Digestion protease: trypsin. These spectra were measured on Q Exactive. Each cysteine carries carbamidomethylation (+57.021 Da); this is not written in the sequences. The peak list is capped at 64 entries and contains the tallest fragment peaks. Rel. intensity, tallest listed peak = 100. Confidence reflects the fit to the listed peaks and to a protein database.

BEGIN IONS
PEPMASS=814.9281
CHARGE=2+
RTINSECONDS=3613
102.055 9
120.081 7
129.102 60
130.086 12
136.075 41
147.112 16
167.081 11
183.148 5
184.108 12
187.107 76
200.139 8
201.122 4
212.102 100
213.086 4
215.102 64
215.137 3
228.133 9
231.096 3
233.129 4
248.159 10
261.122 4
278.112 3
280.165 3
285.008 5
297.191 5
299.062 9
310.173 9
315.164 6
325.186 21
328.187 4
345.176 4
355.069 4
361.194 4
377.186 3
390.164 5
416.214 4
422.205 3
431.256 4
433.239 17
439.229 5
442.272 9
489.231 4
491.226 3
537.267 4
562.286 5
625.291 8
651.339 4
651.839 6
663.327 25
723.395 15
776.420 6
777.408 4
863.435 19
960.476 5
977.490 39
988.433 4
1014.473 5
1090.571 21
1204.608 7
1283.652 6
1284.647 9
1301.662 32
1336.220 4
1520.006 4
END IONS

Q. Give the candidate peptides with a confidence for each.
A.
  DVLPNINSITEANTK, almost certain

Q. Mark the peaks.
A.
- 147.112: y_1 +K
- 248.159: y_2 +T
- 433.239: y_4 +AN
- 562.286: y_5 +E
- 663.327: y_6 +T
- 776.420: y_7 +I
- 863.435: y_8 +S
- 977.490: y_9 +N
- 1090.571: y_10 +I
- 1204.608: y_11 +N
- 1301.662: y_12 +P
- 651.339: y_12^2
- 215.102: b_2 +DV
- 328.187: b_3 +L
- 129.102: y_1-H2O
- 130.086: y_1-NH3
- 345.176: y_3-NH3
- 416.214: y_4-NH3
- 960.476: y_9-NH3
- 537.267: y_10-NH3^2
- 1283.652: y_12-H2O
- 1284.647: y_12-NH3
- 310.173: b_3-H2O
- 187.107: a_2
- 184.108: int PN-CO
- 200.139: int NI-CO
- 201.122: int SI
- 212.102: int PN
- 213.086: int TE-H2O
- 215.137: int IT
- 228.133: int NI
- 231.096: int TE
- 315.164: int INS
- 325.186: int LPN
- 439.229: int PNIN
- 102.055: immonium E

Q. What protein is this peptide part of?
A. Uncharacterized protein (HMPREF9195_00410, A0AA87TFN1, Treponema medium), residues 82 to 96.